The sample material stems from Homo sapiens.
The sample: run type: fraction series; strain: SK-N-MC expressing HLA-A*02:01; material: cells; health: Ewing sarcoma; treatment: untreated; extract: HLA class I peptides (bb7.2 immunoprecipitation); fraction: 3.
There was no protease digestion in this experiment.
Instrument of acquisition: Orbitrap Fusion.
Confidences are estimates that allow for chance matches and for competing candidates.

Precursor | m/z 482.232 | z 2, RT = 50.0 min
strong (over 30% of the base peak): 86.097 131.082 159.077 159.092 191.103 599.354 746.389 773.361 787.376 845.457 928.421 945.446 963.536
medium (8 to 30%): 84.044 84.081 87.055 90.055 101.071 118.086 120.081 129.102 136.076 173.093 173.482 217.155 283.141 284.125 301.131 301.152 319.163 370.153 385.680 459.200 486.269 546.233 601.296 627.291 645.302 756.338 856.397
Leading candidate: SAWNSVQTA (prob. 99%)
Modified residues: none; Formula: C41H62N12O15; Bonds covered: 6 of 8; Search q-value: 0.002; Organism: Homo sapiens; Measured neutral mass: 962.449 Da
Peak identities: y(1) at 90.055 | y(2) at 191.103 | y(3) at 319.163 | b(2) at 159.077 | b(4) at 459.200 | b(5) at 546.233 | b(6) at 645.302 | b(7) at 773.361 | y(2)-H2O at 173.093 | y(3)-H2O at 301.152 | y(6)-H2O at 601.296 | y(7)-H2O at 787.376 | b(6)-H2O at 627.291 | b(7)-NH3 at 756.338 | b(8)-H2O at 856.397 | a(2) at 131.082 | int(WN) at 301.131 | imm(Q-NH3) at 84.044 | imm(N) at 87.055 | imm(Q) at 101.071 | imm(W) at 159.092